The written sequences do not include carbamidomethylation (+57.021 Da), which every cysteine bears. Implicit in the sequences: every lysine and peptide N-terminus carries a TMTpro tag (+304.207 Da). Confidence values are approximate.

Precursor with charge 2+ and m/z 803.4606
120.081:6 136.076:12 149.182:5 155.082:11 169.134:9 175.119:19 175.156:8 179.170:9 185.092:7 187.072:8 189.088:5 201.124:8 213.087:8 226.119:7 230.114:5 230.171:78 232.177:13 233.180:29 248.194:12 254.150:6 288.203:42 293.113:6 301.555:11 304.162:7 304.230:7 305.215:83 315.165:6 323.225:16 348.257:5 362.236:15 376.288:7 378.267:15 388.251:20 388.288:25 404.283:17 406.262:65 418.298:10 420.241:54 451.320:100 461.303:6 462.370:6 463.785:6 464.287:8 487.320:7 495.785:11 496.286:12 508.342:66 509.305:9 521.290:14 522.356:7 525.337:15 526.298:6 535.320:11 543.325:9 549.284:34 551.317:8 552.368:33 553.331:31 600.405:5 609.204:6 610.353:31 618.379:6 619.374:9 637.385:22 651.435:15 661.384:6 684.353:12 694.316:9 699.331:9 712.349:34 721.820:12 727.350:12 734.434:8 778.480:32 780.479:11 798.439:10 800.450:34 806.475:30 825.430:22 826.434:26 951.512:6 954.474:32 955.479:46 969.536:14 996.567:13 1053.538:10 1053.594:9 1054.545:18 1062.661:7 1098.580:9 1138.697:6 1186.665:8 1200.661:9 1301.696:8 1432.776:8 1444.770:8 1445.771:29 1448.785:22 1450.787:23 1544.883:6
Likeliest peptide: TFGPVYEGK [secure, 99%]
Chemical formula: C63[13C]14H118N12[15N]4O20
Share of listed intensity explained: 36%
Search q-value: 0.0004
Protein match: RNA helicase (Ddx50, D3ZG48)
Residues: 164-172
Observed mass: 1604.907 Da
Identified fragments:
imm F: 120.081
imm Y: 136.076
internal GPV: 254.150
tag ion: 305.215
a1: 378.267
b1: 406.262
y1: 451.320
y2: 508.342
a2: 525.337
b2-H2O: 535.320
b2: 553.331
b3: 610.353
y3-H2O: 619.374
y3: 637.385
a5: 778.480
y4: 800.450
b5: 806.475
b6: 969.536
y6: 996.567
y7: 1053.594
b7: 1098.580
y8: 1200.661

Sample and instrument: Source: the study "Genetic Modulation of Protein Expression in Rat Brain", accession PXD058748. organism=Rattus norvegicus. Sample details: material: whole brain. Digestion protease: trypsin. The fragmentation method was HCD, and the measurements were made on Orbitrap Fusion.